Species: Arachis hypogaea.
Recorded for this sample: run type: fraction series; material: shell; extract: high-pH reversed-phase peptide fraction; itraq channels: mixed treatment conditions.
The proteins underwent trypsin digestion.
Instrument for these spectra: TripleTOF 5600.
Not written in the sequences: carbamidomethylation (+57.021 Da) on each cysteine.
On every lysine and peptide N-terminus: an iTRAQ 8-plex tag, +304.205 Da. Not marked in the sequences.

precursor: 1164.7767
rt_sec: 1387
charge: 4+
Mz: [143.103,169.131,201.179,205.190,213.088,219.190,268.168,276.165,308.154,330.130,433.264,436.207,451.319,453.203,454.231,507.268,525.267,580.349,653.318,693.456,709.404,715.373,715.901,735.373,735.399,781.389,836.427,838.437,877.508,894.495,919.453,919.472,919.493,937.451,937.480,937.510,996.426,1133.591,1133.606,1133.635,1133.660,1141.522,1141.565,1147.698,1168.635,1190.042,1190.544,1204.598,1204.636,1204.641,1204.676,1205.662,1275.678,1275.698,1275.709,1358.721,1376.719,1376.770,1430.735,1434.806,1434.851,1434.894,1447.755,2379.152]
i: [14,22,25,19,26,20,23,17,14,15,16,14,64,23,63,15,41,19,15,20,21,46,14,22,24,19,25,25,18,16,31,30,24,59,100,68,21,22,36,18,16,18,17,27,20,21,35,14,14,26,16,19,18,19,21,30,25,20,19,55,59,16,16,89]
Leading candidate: TAEETTPVAATAAEESSEVVPPPEESTEEQSSGSVEEEK 90%
PTMs: only the fixed ones | Chemical formula: C180[13C]14H311N47[15N]2O82 | Cleavages seen: 14 of 38 | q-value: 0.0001 | Organism: Arachis hypogaea | Precursor neutral mass: 4655.078 Da
Annotation:
mz,ion
268.168,int(PVA)
330.130,int(AEE)
451.319,y1
709.404,y3
735.373,b4
836.427,b5
838.437,y4
919.472,b6-H2O
919.493,y5-H2O
937.480,b6
937.510,y5
1133.606,b8
1141.522,y18 2+
1190.042,y19 2+
1190.544,y19 2+ iso1
1204.636,b9
1275.678,b10
1358.721,b11-H2O
1376.719,b11
1447.755,b12